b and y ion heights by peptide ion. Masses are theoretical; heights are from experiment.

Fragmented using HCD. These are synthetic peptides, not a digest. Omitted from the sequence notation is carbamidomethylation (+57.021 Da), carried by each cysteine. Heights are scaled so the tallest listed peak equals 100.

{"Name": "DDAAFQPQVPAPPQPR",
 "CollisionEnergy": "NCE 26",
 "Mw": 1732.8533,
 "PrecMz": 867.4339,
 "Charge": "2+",
 "peaks": [[175.119, 1, "y1"], [231.061, 2, "b2"], [272.172, 6, "y2"], [302.098, 17, "b3"], [373.135, 28, "b4"], [400.230, 1, "y3"], [497.283, 1, "y4"], [520.204, 19, "b5"], [543.806, 11, "y10++"], [594.336, 24, "y5"], [607.836, 4, "y11++"], [648.262, 17, "b6"], [665.373, 2, "y6"], [681.370, 1, "y12++"], [716.888, 1, "y13++"], [745.315, 1, "b7"], [752.407, 1, "y14++"], [762.426, 75, "y7"], [861.494, 7, "y8"], [873.374, 3, "b8"], [972.442, 14, "b9"], [989.553, 3, "y9"], [1086.605, 100, "y10"], [1140.532, 2, "b11"], [1214.664, 10, "y11"], [1361.732, 3, "y12"], [1462.696, 1, "b14"]]}

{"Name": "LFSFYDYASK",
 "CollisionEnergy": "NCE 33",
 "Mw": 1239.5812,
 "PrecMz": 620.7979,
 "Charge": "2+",
 "peaks": [[147.113, 6, "y1"], [234.145, 22, "y2"], [261.160, 47, "b2"], [305.182, 28, "y3"], [348.192, 11, "b3"], [373.671, 1, "y6++"], [447.206, 1, "y7++"], [468.245, 40, "y4"], [583.272, 27, "y5"], [746.336, 44, "y6"], [893.404, 24, "y7"], [980.436, 100, "y8"], [1127.504, 16, "y9"]]}

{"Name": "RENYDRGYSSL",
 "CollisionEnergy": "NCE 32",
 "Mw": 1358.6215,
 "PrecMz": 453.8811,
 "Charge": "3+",
 "peaks": [[132.102, 100, "y1"], [219.134, 16, "y2"], [286.151, 6, "b2"], [400.194, 23, "b3"], [417.696, 14, "b6++"], [446.207, 15, "b7++"], [527.739, 48, "b8++"], [563.257, 17, "b4"], [571.255, 69, "b9++"], [614.771, 87, "b10++"], [678.284, 26, "b5"], [1141.502, 4, "b9"]]}

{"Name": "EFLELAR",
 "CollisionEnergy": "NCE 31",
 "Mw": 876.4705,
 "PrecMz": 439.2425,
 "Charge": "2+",
 "peaks": [[175.119, 25, "y1"], [246.156, 31, "y2"], [277.118, 10, "b2"], [301.187, 3, "y5++"], [359.240, 69, "y3"], [390.202, 1, "b3"], [488.283, 100, "y4"], [601.367, 75, "y5"], [748.435, 5, "y6"]]}

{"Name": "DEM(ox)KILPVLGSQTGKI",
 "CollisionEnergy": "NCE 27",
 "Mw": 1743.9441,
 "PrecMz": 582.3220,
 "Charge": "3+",
 "peaks": [[132.102, 6, "y1"], [245.077, 5, "b2"], [260.197, 4, "y2"], [273.666, 1, "y5++"], [317.149, 2, "b5++"], [317.182, 2, "y6++"], [317.218, 9, "y3"], [345.693, 3, "y7++"], [373.691, 5, "b6++"], [392.112, 4, "b3"], [402.235, 23, "y8++"], [418.266, 16, "y4"], [422.218, 55, "b7++"], [471.752, 23, "b8++"], [500.295, 36, "y10++"], [520.207, 5, "b4"], [528.294, 10, "b9++"], [546.325, 6, "y5"], [556.805, 4, "b10++"], [600.321, 1, "b11++"], [633.291, 11, "b5"], [633.357, 12, "y6"], [664.350, 1, "b12++"], [677.427, 2, "y13++"], [690.378, 100, "y7"], [714.874, 2, "b13++"], [743.385, 1, "b14++"], [746.375, 42, "b6"], [750.945, 4, "y14++"], [803.462, 54, "y8"], [807.432, 1, "b15++"], [843.428, 1, "b7"], [902.531, 7, "y9"], [942.496, 52, "b8"], [999.583, 10, "y10"], [1055.581, 4, "b9"], [1112.602, 2, "b10"], [1199.634, 1, "b11"]]}

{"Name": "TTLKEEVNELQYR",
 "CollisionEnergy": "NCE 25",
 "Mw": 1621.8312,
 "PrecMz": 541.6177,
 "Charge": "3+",
 "peaks": [[203.103, 32, "b2"], [233.624, 3, "y3++"], [290.166, 8, "y4++"], [316.187, 1, "b3"], [338.182, 30, "y2"], [351.687, 4, "b6++"], [354.687, 1, "y5++"], [401.221, 4, "b7++"], [411.709, 10, "y6++"], [444.282, 2, "b4"], [458.243, 12, "b8++"], [461.243, 2, "y7++"], [466.241, 100, "y3"], [522.764, 22, "b9++"], [573.324, 3, "b5"], [579.325, 78, "y4"], [654.333, 18, "y10++"], [702.367, 58, "b6"], [708.367, 42, "y5"], [710.875, 70, "y11++"], [761.399, 13, "y12++"], [801.435, 30, "b7"], [822.410, 41, "y6"], [915.478, 12, "b8"], [921.479, 2, "y7"], [1044.521, 19, "b9"], [1050.521, 2, "y8"], [1157.605, 1, "b10"], [1179.564, 5, "y9"]]}

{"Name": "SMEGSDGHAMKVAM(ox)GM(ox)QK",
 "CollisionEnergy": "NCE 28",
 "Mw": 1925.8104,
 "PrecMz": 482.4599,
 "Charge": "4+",
 "peaks": [[147.113, 10, "y1"], [219.080, 46, "b2"], [348.122, 6, "b3"], [349.154, 7, "y6++"], [398.688, 3, "y7++"], [421.872, 7, "y11+++"], [422.207, 6, "y3"], [440.879, 18, "y12+++"], [462.736, 4, "y8++"], [479.221, 20, "y13+++"], [479.228, 20, "y4"], [508.232, 23, "y14+++"], [527.239, 100, "y15+++"], [528.256, 14, "y9++"], [563.774, 24, "y10++"], [570.253, 92, "y16+++"], [613.933, 10, "y17+++"], [626.264, 12, "y5"], [632.304, 13, "y11++"], [660.815, 17, "y12++"], [697.301, 22, "y6"], [718.328, 14, "y13++"], [761.844, 8, "y14++"], [790.355, 26, "y15++"], [796.369, 9, "y7"], [854.876, 4, "y16++"], [924.464, 2, "y8"]]}

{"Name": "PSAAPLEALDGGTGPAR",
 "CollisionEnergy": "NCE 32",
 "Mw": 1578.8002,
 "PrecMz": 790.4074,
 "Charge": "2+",
 "peaks": [[175.119, 4, "y1"], [185.092, 15, "b2"], [246.156, 1, "y2"], [256.129, 64, "b3"], [327.166, 47, "b4"], [343.209, 2, "y3"], [400.230, 4, "y4"], [424.219, 6, "b5"], [501.278, 1, "y5"], [537.303, 2, "b6"], [558.299, 3, "y6"], [615.321, 34, "y7"], [627.328, 18, "y13++"], [662.846, 4, "y14++"], [666.346, 4, "b7"], [730.348, 15, "y8"], [737.383, 2, "b8"], [843.432, 15, "y9"], [850.467, 1, "b9"], [914.469, 26, "y10"], [965.494, 1, "b10"], [1043.512, 18, "y11"], [1156.596, 10, "y12"], [1253.648, 100, "y13"], [1324.686, 9, "y14"], [1395.723, 5, "y15"], [1482.755, 6, "y16"]]}